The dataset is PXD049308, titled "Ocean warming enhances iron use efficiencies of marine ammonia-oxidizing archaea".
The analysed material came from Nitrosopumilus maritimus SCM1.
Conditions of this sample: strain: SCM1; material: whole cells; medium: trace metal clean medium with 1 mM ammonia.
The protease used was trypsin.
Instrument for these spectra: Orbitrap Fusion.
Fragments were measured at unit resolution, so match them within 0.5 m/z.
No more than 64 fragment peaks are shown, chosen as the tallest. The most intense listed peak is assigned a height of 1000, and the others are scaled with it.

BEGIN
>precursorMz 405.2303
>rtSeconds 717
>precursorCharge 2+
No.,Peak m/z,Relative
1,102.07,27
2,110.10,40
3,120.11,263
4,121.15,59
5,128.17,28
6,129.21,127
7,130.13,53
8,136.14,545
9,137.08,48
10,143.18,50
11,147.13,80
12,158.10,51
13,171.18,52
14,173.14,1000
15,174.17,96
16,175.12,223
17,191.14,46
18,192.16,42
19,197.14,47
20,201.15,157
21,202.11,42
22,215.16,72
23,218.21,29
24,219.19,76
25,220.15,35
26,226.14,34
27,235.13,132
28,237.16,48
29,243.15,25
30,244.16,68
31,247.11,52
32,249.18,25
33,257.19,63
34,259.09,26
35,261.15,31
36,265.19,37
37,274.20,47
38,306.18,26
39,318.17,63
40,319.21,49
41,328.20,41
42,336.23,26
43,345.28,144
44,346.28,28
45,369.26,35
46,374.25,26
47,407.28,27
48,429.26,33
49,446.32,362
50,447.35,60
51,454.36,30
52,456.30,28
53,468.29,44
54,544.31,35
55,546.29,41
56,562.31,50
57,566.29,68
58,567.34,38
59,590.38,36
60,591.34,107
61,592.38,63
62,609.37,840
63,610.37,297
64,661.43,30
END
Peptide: SLYTAVR
Conf.: very strong
Also possible: n/a
Mods: none; Chemical formula: C36H60N10O11; Bond coverage: 5 of 6; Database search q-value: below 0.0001; Source protein: Type 2 DNA topoisomerase 6 subunit B (top6B, A9A3P2); Organism: Nitrosopumilus maritimus; Measured neutral mass: 808.446 Da; Residues whose order the peaks leave open: S1-L2
Ion assignments:
mz,ion
175.12,y1
274.20,y2
345.28,y3
446.32,y4
609.37,y5
201.15,b2
158.10,y1-NH3
257.19,y2-NH3
328.20,y3-NH3
429.26,y4-NH3
591.34,y5-H2O
173.14,a2
336.23,a3
136.14,Y immonium
610.37,y5 M+1